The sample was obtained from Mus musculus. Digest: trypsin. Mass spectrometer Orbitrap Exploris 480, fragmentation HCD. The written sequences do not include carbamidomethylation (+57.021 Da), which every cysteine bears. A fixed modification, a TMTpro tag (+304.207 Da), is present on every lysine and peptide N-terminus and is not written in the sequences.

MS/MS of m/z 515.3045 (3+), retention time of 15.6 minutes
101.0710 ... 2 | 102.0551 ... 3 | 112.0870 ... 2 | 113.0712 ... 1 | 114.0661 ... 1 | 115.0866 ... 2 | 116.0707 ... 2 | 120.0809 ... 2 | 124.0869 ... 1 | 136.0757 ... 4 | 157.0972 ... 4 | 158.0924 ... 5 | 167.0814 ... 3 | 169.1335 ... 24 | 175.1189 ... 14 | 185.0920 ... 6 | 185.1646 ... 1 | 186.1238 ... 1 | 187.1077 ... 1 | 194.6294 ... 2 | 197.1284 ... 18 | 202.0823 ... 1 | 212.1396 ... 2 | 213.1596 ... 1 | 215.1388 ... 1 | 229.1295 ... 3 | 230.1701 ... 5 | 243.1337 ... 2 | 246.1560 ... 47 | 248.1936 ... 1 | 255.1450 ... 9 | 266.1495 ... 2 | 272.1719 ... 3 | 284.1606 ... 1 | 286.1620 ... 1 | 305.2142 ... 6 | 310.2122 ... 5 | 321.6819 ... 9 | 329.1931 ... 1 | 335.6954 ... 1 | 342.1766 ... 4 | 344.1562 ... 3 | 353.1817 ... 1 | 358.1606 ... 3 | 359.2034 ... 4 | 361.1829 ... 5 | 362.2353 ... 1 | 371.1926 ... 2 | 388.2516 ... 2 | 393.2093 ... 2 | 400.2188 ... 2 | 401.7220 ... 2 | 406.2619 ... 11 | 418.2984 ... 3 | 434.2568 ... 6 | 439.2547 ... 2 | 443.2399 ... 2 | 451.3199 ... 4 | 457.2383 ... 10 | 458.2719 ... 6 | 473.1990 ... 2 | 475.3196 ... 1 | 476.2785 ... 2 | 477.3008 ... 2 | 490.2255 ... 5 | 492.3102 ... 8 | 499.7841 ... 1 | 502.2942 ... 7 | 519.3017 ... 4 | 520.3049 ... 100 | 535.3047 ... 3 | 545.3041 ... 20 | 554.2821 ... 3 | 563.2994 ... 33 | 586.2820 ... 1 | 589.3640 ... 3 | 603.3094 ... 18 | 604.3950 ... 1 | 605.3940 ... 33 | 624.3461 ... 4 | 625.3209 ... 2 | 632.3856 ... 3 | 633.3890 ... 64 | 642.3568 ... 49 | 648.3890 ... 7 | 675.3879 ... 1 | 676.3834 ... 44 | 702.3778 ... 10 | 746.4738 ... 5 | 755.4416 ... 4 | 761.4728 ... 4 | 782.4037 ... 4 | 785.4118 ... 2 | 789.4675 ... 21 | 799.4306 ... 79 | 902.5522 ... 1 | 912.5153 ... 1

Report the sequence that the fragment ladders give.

The neutral mass is 1542.892 Da for the 3+ precursor at m/z 515.3045.

y-ion ladder, read starting at the C-terminus, from H2O plus a proton (19.018):
y1 175.1189: +156.1011 = R
y2 272.1719: +97.0530 = P
y3 359.2034: +87.0315 = S
y4 458.2719: +99.0685 = V
y5 545.3041: +87.0322 = S
y6 642.3568: +97.0527 = P
y7 755.4416: +113.0848 = L/I
Gap between the last y ion and the whole peptide (MH+): 788.46 = residues not identified by this step

The b series goes from the N-terminus, and its starting value is a proton (1.007):
b1 434.2568: +433.2495 = E with the terminal +304.21
b2 563.2994: +129.0426 = E
b3 676.3834: +113.0840 = L/I
b4 789.4675: +113.0841 = L/I
b5 902.5522: +113.0847 = L/I

EELLLPSVSPR, calculated mass 1542.894 Da, is the peptide that was matched. These steps cannot tell L from I.

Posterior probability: 99%
Annotated peaks:
102.0551 → imm E
112.0870 → imm R-NH3
158.0924 → y1-NH3
175.1189 → y1
255.1450 → y2-NH3
266.1495 → internal PSV-H2O
272.1719 → y2
284.1606 → internal PSV
305.2142 → whole tag
321.6819 → y6++
342.1766 → y3-NH3
359.2034 → y3
371.1926 → internal PSVS
406.2619 → a1
434.2568 → b1
458.2719 → y4
535.3047 → a2
545.3041 → y5
563.2994 → b2
624.3461 → y6-H2O
642.3568 → y6
648.3890 → a3
676.3834 → b3
755.4416 → y7
761.4728 → a4
789.4675 → b4
902.5522 → b5